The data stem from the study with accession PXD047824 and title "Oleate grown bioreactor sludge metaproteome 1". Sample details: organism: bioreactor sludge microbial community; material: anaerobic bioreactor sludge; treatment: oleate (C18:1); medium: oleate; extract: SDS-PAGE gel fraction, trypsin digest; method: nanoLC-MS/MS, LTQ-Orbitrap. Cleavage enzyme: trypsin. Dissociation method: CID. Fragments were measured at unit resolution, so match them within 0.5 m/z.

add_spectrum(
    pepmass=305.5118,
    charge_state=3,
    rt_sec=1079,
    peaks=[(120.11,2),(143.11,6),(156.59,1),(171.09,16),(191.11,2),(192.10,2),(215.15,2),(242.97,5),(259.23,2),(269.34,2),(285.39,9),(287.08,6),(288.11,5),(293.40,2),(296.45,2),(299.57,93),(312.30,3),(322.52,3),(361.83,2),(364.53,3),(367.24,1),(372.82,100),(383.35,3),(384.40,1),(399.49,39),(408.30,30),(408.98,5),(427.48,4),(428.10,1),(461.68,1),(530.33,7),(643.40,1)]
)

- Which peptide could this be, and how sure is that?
  VATIFAHR
Reliability: 0.99

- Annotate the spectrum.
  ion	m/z
y2	312.30
y3	383.35
y4	530.33
y5	643.40
y5²⁺	322.52
y6²⁺	372.82
y7²⁺	408.30
b2	171.09
y7-H2O²⁺	399.49
b6-H2O²⁺	293.40
b7-H2O²⁺	361.83
a2	143.11
p-H2O³⁺	299.57

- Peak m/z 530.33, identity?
  The identity of the m/z 530.33 peak is y4: the last 4 residues (FAHR), charge 1+.

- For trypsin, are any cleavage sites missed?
  None present.